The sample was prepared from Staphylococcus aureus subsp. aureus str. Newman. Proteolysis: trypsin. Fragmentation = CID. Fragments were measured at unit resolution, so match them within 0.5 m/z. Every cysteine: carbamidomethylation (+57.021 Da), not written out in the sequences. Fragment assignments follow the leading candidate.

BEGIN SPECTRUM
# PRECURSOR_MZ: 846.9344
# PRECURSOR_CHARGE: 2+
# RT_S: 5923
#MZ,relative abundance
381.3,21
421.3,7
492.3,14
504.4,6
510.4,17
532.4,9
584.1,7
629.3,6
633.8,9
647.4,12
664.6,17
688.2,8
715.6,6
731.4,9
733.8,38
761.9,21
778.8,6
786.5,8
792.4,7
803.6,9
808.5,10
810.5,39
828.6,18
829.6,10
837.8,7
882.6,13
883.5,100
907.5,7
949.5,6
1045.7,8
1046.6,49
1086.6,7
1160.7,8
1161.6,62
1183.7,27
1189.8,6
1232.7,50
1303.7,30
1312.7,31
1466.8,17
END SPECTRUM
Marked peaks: 381.3 -> y3 +PEK[Label:13C(6)15N(2)], 510.4 -> y4 +E, 786.5 -> y6 +YI, 883.5 -> y7 +P, 1046.6 -> y8 +Y, 1161.6 -> y9 +D, 1232.7 -> y10 +A, 1303.7 -> y11 +A, 1466.8 -> y12 +Y, 733.8 -> y12(2+), 532.4 -> b5, 647.4 -> b6 +D, 810.5 -> b7 +Y, 907.5 -> b8 +P, 1183.7 -> b10 +YI, 1312.7 -> b11 +E, 492.3 -> y4-H2O, 629.3 -> b6-H2O, 792.4 -> b7-H2O, 504.4 -> a5
Possible sequences:
* ILYAADYPYIEPEK[Label:13C(6)15N(2)], probability 99%
PTMs: a heavy SILAC label on K14
Chemical formula: C75[13C]6H117N13[15N]2O24
Intensity explained: 74%
Bonds covered: 9 of 13
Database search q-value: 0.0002
Protein match: Amidohydrolase family protein (NWMN_2479, A0A0H3KJ04)
Location: 290-303
Measured neutral mass: 1691.854 Da
Stretches of unproven order: Y9-I10, P12-K14